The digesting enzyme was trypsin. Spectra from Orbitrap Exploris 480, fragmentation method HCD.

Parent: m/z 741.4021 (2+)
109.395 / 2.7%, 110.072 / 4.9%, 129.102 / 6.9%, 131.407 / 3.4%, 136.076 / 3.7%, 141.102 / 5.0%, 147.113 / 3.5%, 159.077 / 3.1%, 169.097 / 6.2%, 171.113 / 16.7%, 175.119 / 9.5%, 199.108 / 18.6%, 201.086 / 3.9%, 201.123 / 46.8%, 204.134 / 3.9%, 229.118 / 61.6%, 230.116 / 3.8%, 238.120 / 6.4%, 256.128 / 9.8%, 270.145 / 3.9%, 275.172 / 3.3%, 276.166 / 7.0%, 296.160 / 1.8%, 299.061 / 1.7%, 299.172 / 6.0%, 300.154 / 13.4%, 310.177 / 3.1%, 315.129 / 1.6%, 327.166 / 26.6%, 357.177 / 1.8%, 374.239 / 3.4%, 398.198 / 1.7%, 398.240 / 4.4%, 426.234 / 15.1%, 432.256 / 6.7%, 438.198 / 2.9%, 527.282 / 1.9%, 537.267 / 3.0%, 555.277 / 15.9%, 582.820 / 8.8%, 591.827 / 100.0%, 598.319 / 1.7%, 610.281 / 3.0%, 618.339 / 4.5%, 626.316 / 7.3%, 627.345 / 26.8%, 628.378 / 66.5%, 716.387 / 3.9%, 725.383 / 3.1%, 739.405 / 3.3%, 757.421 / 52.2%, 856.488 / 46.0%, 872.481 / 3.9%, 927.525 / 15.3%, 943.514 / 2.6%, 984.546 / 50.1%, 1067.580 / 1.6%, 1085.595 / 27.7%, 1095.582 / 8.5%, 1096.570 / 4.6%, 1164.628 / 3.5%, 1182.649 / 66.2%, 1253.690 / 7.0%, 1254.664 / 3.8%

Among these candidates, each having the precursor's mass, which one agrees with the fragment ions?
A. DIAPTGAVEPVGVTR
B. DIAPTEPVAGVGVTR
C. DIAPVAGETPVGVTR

Choice A, DIAPTGAVEPVGVTR. The number of matched b and y ions is 18 for A, 11 for B and 11 for C.

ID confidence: 99%
Marked peaks:
175.119,y1
276.166,y2
432.256,y4
628.378,y6
757.421,y7
856.488,y8
927.525,y9
984.546,y10
1085.595,y11
1182.649,y12
591.827,y12++
1253.690,y13
627.345,y13++
229.118,b2
300.154,b3
555.277,b6
626.316,b7
725.383,b8
739.405,y7-H2O
1067.580,y11-H2O
1164.628,y12-H2O
582.820,y12-H2O++
618.339,y13-H2O++
537.267,b6-H2O
201.123,a2
527.282,a6
598.319,a7
141.102,internal AP-CO
159.077,internal TG
169.097,internal AP
171.113,internal AV
199.108,internal PT
238.120,internal PTG-H2O
256.128,internal PTG
270.145,internal APT
327.166,internal APTG
357.177,internal GAVE
426.234,internal PTGAV